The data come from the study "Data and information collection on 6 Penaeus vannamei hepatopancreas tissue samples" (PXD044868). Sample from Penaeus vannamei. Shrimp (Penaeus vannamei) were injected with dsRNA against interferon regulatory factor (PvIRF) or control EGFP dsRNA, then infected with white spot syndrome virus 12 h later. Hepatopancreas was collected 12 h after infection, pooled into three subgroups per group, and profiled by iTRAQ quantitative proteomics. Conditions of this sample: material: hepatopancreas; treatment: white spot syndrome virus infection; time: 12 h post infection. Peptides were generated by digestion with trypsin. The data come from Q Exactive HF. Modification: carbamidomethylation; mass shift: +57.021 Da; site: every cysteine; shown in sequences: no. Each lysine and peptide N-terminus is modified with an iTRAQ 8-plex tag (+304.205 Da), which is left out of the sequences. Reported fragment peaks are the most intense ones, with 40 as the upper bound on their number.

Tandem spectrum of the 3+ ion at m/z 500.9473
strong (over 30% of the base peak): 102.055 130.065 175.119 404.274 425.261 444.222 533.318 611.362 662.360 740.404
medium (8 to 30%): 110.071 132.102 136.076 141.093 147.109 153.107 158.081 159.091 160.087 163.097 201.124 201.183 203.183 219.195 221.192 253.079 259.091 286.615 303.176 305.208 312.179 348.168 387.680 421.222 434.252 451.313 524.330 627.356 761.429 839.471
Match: VEEVESVLHR (confidence 99%)
PTMs: only the fixed ones; Mass error: -3.3 ppm; Bond coverage: 9 of 9; Specificity: one end was not made by the enzyme; Order not fixed by the main ion series: none
Identified fragments:
102.055	immonium E
110.071	immonium H
175.119	y1
259.091	int(EE)
312.179	y2
404.274	b1
425.261	y3
524.330	y4
533.318	b2
611.362	y5
662.360	b3
740.404	y6
761.429	b4
839.471	y7